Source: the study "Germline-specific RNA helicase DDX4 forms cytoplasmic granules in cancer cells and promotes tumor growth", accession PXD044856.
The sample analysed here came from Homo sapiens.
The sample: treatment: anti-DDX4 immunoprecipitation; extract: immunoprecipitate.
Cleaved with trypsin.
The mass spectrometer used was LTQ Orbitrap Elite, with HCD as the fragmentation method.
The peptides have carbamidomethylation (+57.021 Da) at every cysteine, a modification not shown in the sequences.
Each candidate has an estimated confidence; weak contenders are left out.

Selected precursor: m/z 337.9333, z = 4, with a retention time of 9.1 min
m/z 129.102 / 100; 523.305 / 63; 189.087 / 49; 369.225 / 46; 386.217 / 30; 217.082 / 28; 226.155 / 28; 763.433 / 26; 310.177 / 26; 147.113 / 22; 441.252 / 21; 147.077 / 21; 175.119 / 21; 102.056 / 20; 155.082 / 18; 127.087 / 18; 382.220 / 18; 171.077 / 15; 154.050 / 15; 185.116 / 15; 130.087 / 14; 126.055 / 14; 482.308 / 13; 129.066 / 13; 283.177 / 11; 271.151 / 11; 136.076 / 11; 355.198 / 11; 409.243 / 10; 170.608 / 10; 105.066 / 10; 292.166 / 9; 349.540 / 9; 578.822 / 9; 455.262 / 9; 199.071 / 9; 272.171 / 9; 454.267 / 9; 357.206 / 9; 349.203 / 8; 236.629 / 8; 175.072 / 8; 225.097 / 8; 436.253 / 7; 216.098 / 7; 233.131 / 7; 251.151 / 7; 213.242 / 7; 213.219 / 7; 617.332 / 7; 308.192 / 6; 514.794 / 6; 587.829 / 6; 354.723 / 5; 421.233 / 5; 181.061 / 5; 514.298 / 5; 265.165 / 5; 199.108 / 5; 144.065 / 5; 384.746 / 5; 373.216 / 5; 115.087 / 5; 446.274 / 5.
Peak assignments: 102.06 -> E immonium; 129.10 -> y(1)-H2O; 130.09 -> y(1)-NH3; 136.08 -> Y immonium; 147.08 -> a(2); 147.11 -> y(1); 175.07 -> b(2); 283.18 -> int. GPK; 292.17 -> y(2)-H2O; 310.18 -> y(2); 349.20 -> y(9)+++; 349.54 -> y(9)+++ iso1; 355.20 -> int. KPE; 373.22 -> y(6)-H2O++; 382.22 -> y(6)++; 409.24 -> y(3); 421.23 -> y(11)+++; 446.27 -> y(7)++; 454.27 -> int. PEKV; 514.30 -> y(9)-H2O++; 514.79 -> y(9)-NH3++; 523.31 -> y(9)++; 578.82 -> y(10)-H2O++; 587.83 -> y(10)++; 617.33 -> int. PEKVY; 763.43 -> y(6)
Ranking:
1. SSEGPKPEKVYK: very strong
Modified residues: none
Monoisotopic mass: 1347.7034 Da
Precursor error: +0.5 ppm
Protein's organism: Homo sapiens